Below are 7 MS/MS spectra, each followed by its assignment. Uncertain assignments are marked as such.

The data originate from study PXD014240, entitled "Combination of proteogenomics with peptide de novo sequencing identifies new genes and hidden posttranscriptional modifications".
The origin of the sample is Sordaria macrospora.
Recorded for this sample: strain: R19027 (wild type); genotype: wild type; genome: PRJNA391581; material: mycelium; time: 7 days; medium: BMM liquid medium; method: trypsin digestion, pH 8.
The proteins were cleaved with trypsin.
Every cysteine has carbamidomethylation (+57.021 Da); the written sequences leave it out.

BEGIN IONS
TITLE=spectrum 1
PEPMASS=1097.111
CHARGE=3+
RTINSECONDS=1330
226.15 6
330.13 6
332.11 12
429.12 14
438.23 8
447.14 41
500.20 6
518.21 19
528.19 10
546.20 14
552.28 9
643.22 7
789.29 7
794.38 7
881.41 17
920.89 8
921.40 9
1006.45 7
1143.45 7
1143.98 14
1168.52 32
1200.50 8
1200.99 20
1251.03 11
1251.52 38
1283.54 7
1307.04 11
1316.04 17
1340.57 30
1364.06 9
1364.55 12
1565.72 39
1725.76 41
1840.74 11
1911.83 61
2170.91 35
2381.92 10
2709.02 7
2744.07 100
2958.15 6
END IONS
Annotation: {"226.15": "int. PK", "330.13": "int. DDV", "332.11": "b3", "429.12": "b4-H2O", "438.23": "y3", "447.14": "b4", "518.21": "a5", "528.19": "b5-H2O", "546.20": "b5", "552.28": "y4", "643.22": "b6-NH3", "789.29": "b7", "794.38": "y7", "881.41": "y8", "920.89": "y17^2", "1143.45": "y21^2", "1168.52": "y11", "1200.50": "y22^2", "1251.03": "y23^2", "1283.54": "y12", "1307.04": "y24-NH3^2", "1340.57": "y13", "1364.06": "y25-NH3^2", "1565.72": "y15", "1725.76": "y16", "1840.74": "y17", "1911.83": "y18", "2170.91": "y20", "2744.07": "y25"}
Best hit: SEDDVNETNDCVADCPKGDGTESGNANYQK
Chance of being right: 99%
Elemental formula: C128H197N39O59S2; Theoretical neutral mass: 3288.3055 Da; Intensity explained: 80%; Backbone bonds with an ion: 18 of 29; Measured neutral mass: 3288.311 Da

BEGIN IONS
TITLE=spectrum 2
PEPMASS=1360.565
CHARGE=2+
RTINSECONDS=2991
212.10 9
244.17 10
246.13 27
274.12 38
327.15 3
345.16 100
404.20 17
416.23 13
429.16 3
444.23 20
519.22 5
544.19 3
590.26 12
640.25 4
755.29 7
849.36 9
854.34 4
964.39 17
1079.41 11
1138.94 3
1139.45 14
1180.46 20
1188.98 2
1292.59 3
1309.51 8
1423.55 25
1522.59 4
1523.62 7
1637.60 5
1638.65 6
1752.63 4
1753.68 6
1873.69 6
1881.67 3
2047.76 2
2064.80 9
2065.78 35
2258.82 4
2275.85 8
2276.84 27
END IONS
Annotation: {"212.10": "int. PN", "244.17": "y2", "246.13": "a2", "274.12": "b2", "327.15": "b3-H2O", "345.16": "b3", "404.20": "y3", "416.23": "a4", "429.16": "int. PSED", "444.23": "b4", "519.22": "y4", "544.19": "int. PSEDD", "590.26": "y5", "640.25": "int. PNPSED", "849.36": "y7", "964.39": "y8", "1079.41": "y9", "1138.94": "y20^2", "1180.46": "y10", "1309.51": "y11", "1423.55": "y12", "1523.62": "b14-NH3", "2047.76": "y18-H2O", "2065.78": "y18"}
Best hit: CIAVPNPSEDDVNETN[+0.9840]DCVADCPK
Chance of being right: 99%
Elemental formula: C108H170N30O46S3; Theoretical neutral mass: 2719.1048 Da; Intensity explained: 78%; Backbone bonds with an ion: 14 of 23; Measured neutral mass: 2719.115 Da

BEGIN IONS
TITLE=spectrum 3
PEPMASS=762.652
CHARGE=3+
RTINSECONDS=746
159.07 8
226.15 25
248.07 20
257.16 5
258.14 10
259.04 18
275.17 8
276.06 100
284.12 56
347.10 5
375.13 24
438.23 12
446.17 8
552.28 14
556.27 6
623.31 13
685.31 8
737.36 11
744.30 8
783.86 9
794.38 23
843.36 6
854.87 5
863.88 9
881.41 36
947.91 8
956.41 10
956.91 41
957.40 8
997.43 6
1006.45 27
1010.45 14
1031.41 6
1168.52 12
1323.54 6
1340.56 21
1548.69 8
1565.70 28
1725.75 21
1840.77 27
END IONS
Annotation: {"226.15": "int. PK", "248.07": "a2", "257.16": "y2-H2O", "258.14": "y2-NH3", "275.17": "y2", "276.06": "b2", "347.10": "int. ADC", "375.13": "b3", "438.23": "y3", "446.17": "b4", "552.28": "y4", "556.27": "int. PKGDGT", "623.31": "y5", "737.36": "y6", "794.38": "y7", "854.87": "y16-NH3^2", "881.41": "y8", "947.91": "y18-NH3^2", "956.41": "y18^2", "997.43": "y19-NH3^2", "1010.45": "y9", "1168.52": "y11", "1323.54": "y13-NH3", "1340.56": "y13", "1548.69": "y15-NH3", "1725.75": "y16", "1840.77": "y17"}
Best hit: DCVADCPKGDGTESGNANYQK
Chance of being right: 99%
Elemental formula: C90H140N28O38S2; Theoretical neutral mass: 2284.9325 Da; Intensity explained: 66%; Backbone bonds with an ion: 14 of 20; Measured neutral mass: 2284.934 Da

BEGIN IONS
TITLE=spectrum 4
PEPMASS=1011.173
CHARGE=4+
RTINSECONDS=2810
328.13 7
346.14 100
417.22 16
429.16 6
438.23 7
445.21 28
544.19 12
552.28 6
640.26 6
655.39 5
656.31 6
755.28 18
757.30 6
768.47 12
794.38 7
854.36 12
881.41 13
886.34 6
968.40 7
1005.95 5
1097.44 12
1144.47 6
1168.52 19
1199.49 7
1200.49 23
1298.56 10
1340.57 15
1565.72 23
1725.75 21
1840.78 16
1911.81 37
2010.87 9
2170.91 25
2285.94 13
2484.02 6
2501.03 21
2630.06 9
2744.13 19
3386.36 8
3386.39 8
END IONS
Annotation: nothing assigned
Best hit: no reliable match
Measured neutral mass: 4040.663 Da

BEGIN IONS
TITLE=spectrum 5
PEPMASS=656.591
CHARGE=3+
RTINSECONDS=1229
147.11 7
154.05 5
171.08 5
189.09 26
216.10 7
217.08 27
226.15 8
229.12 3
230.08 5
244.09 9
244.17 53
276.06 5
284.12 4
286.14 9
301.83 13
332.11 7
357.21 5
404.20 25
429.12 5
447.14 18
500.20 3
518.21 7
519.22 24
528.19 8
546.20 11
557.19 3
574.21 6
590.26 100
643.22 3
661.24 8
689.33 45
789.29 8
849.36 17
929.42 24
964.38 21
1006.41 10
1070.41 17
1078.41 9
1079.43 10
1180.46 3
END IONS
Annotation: {"147.11": "y1", "189.09": "a2", "216.10": "int. TN", "217.08": "b2", "226.15": "y2-H2O", "230.08": "int. ND", "244.09": "int. NE", "244.17": "y2", "276.06": "int. DC", "286.14": "int. VAD", "332.11": "b3", "404.20": "y3", "429.12": "b4-H2O", "447.14": "b4", "518.21": "a5", "519.22": "y4", "528.19": "b5-H2O", "546.20": "b5", "590.26": "y5", "643.22": "b6-NH3", "689.33": "y6", "789.29": "b7", "849.36": "y7", "964.38": "y8", "1078.41": "y9"}
Best hit: SEDDVNETNDCVADCPK
Chance of being right: 99%
Elemental formula: C75H118N22O36S2; Theoretical neutral mass: 1966.7521 Da; Intensity explained: 79%; Backbone bonds with an ion: 14 of 16; Measured neutral mass: 1966.751 Da

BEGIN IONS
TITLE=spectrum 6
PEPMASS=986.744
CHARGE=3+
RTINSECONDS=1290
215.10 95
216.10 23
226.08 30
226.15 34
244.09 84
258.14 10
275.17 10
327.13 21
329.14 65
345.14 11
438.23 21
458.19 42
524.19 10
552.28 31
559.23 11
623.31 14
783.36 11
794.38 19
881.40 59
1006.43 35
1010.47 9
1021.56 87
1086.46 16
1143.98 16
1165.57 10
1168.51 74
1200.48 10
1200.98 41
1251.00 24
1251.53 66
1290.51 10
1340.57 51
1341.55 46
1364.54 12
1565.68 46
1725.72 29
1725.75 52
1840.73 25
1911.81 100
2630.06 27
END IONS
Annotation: {"215.10": "b2", "216.10": "int. TN", "226.08": "int. NE-H2O", "226.15": "int. PK", "244.09": "int. NE", "258.14": "y2-NH3", "275.17": "y2", "327.13": "int. NET-H2O", "329.14": "b3", "345.14": "int. NET", "438.23": "y3", "458.19": "b4", "552.28": "y4", "559.23": "b5", "623.31": "y5", "783.36": "y15^2", "794.38": "y7", "881.40": "y8", "1010.47": "y9", "1168.51": "y11", "1200.48": "y22^2", "1251.00": "y23^2", "1340.57": "y13", "1725.75": "y16", "1911.81": "y18", "2630.06": "y24"}
Best hit: DVNETNDCVADCPKGDGTESGNANYQK
Chance of being right: 99%
Elemental formula: C116H180N36O51S2; Theoretical neutral mass: 2957.2040 Da; Intensity explained: 68%; Backbone bonds with an ion: 16 of 26; Measured neutral mass: 2957.210 Da

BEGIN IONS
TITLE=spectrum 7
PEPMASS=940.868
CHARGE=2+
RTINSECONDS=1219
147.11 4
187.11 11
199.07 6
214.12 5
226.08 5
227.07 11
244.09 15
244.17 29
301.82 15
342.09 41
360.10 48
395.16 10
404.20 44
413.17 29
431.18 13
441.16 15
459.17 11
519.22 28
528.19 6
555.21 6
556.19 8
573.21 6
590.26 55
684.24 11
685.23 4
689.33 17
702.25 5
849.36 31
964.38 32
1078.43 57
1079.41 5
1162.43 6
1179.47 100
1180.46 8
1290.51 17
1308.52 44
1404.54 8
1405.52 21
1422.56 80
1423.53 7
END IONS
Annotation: {"147.11": "y1", "214.12": "int. VN", "226.08": "int. NE-H2O", "227.07": "b2-H2O", "244.09": "int. NE", "244.17": "y2", "342.09": "b3-H2O", "360.10": "b3", "404.20": "y3", "431.18": "a4", "441.16": "b4-H2O", "459.17": "b4", "519.22": "y4", "555.21": "b5-H2O", "556.19": "b5-NH3", "573.21": "b5", "590.26": "y5", "684.24": "b6-H2O", "685.23": "b6-NH3", "689.33": "y6", "702.25": "b6", "849.36": "y7", "964.38": "y8", "1078.43": "y9", "1179.47": "y10", "1290.51": "y11-H2O", "1308.52": "y11", "1404.54": "y12-H2O", "1405.52": "y12-NH3", "1422.56": "y12"}
Best hit: EDDVNETNDCVADCPK
Chance of being right: 99%
Elemental formula: C72H113N21O34S2; Theoretical neutral mass: 1879.7200 Da; Intensity explained: 88%; Backbone bonds with an ion: 13 of 15; Measured neutral mass: 1879.721 Da